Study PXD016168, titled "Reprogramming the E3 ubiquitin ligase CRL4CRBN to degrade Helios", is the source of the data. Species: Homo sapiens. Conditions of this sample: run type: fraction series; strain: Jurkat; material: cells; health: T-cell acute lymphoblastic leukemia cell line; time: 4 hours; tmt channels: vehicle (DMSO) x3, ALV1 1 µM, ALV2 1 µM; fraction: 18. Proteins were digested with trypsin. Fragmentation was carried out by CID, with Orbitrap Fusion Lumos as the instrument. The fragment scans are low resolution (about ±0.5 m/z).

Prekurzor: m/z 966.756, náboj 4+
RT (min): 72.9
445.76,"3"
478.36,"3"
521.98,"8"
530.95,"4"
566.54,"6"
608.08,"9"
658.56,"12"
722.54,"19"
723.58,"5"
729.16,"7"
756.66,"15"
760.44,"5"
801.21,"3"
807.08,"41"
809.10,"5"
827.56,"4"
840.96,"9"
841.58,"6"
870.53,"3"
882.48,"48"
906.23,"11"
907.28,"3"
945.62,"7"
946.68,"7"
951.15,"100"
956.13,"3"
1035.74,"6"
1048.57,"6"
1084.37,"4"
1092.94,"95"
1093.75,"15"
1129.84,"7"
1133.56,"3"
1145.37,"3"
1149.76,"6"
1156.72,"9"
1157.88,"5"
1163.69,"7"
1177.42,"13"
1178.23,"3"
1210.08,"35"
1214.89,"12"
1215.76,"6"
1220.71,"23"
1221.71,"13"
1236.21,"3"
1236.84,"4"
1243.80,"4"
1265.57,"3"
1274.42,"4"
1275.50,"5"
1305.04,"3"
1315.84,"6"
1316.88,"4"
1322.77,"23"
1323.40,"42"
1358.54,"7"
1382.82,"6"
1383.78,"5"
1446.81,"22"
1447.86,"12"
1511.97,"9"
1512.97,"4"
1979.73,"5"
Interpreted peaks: [(760.44, "y7"), (1214.89, "y9 +PK[+229.1629]"), (608.08, "y9++"), (1315.84, "y10 +T"), (658.56, "y10++"), (1511.97, "y12 +PV"), (756.66, "y12++"), (1092.94, "y19++"), (1210.08, "y21++ +PH"), (807.08, "y21+++"), (1274.42, "y22++ +E"), (1322.77, "y23++ +P"), (882.48, "y23+++"), (1358.54, "y24++ +A"), (906.23, "y24+++"), (478.36, "b2 +[+229.1629]-M[+15.9949]T"), (722.54, "b4 +PF"), (1149.76, "b9"), (1220.71, "b10 +A"), (1446.81, "b12 +PE"), (840.96, "b14++ +PH"), (1177.42, "b21++"), (1275.50, "b23++ +PV"), (723.58, "b4 isotope"), (1215.76, "y9 isotope"), (1221.71, "b10 isotope"), (1447.86, "b12 isotope"), (1512.97, "y12 isotope")]
Suggested sequence: [+229.1629]-M[+15.9949]TPFPATSAAPEPHPSTSTAQPVTPK[+229.1629]PTSQATR
Conf.: 0.90
Modifications: a TMT 6/10/11-plex tag on the N-terminus, oxidation on M1 and a TMT 6/10/11-plex tag on K26; Molecular formula: C163[13C]8H273N43[15N]2O54S; Monoisotopic mass: 3862.9929 Da; Backbone bonds with an ion: 11 of 32; Protein match: Mediator of DNA damage checkpoint protein 1 (MDC1, Q14676); Position in protein: 1115-1147; Taxon: Homo sapiens; Neutral mass: 3862.995 Da; Stretches of unproven order: M1-T2, P3-F4, P5-A9, P13-H14, P15-Q21, P22-V23, P25-K26, P27-R33